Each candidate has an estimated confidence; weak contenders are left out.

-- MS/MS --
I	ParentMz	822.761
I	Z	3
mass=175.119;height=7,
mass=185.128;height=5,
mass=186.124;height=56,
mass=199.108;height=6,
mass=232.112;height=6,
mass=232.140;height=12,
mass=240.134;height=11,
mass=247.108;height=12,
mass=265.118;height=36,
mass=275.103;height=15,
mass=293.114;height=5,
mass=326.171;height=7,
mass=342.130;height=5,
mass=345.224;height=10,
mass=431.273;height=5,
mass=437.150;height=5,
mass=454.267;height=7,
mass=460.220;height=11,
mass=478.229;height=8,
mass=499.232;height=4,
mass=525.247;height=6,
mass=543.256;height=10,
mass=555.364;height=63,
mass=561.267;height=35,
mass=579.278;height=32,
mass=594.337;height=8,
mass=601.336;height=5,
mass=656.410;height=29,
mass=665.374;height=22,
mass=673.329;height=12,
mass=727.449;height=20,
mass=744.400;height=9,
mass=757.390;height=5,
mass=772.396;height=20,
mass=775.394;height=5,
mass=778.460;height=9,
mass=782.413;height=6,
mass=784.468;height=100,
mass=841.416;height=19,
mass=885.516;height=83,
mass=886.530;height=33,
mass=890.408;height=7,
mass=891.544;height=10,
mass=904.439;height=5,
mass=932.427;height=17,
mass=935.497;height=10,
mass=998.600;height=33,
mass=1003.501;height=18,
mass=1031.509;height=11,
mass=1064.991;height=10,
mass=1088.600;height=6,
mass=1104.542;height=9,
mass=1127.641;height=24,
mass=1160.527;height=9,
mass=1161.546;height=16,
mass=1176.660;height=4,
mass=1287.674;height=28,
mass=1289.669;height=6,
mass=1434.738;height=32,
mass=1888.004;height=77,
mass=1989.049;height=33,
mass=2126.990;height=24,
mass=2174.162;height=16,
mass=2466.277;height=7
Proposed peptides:
  EYGKTPVEKFC[Carbamidomethyl]ELTGATPILGR (prob. 99%)
Molecular formula: C110H176N28O34S; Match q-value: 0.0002; Protein: Small ribosomal subunit protein uS2 (rps2p, A0A060HFP8); Position in protein: 107-128; Taxon: Nitrososphaera viennensis
Assigned peaks:
m/z 175.119: y_1
m/z 186.124: internal GK
m/z 199.108: internal TP
m/z 232.140: y_2
m/z 265.118: a_2
m/z 275.103: b_2-H2O
m/z 293.114: b_2
m/z 326.171: internal PVE
m/z 345.224: y_3
m/z 437.150: internal FC[Carbamidomethyl]E
m/z 454.267: internal PVEK
m/z 460.220: b_4-H2O
m/z 478.229: b_4
m/z 555.364: y_5
m/z 561.267: b_5-H2O
m/z 579.278: b_5
m/z 601.336: internal PVEKF
m/z 656.410: y_6
m/z 727.449: y_7
m/z 757.390: b_7-H2O
m/z 775.394: b_7
m/z 784.468: y_8
m/z 885.516: y_9
m/z 904.439: b_8
m/z 935.497: y_17-H2O 2+
m/z 998.600: y_10
m/z 1127.641: y_11
m/z 1287.674: y_12
m/z 1434.738: y_13
m/z 1888.004: y_17
m/z 1989.049: y_18
m/z 2174.162: y_20
m/z 2466.277: precursor

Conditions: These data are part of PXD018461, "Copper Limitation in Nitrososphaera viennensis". The sample analysed here came from Nitrososphaera viennensis EN76. Experimental condition: strain: EN76; material: cells; treatment: copper limitation (TETA chelator); time: 13 days; extract: TRIzol protein extract. The digest was prepared with trypsin. Data were collected on Q Exactive Plus. Note that fragments of known charge are reported as if singly charged.